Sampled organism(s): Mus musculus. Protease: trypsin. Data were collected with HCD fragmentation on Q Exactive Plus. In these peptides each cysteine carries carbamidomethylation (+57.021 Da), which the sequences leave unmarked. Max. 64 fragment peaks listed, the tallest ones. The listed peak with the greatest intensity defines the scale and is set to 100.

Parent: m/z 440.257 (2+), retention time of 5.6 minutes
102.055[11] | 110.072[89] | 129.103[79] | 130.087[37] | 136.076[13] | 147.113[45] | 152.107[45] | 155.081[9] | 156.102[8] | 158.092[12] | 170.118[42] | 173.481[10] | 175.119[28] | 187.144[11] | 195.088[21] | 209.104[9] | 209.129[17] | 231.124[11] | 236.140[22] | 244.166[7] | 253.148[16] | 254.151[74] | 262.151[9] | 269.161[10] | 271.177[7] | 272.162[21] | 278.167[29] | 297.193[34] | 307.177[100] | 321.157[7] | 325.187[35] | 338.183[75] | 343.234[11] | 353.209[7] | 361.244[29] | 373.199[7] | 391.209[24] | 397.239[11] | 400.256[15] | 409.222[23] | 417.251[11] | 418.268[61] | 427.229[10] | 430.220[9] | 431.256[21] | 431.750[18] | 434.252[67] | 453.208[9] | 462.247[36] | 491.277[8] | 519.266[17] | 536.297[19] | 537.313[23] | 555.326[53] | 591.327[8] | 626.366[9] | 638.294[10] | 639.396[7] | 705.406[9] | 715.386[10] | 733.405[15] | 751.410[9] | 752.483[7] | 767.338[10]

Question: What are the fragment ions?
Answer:
147.113  y(1) +K
361.244  y(2) +K(hib)
418.268  y(3) +G
462.247  b(4)
519.266  b(5) +G
733.405  b(6) +K(hib)
129.103  y(1)-H2O
130.087  y(1)-NH3
343.234  y(2)-H2O
400.256  y(3)-H2O
715.386  b(6)-H2O
434.252  a(4)
491.277  a(5)
705.406  a(6)
431.256  parent-H2O++
431.750  parent-NH3++

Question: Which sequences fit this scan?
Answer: TGRFGK(hib)K
Confidence: highly likely
Runners-up: none in contention

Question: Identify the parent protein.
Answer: ATP-dependent RNA helicase DDX25 (Ddx25, Q9QY15), residues 436 to 442.

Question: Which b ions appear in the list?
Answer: b4, b5 and b6.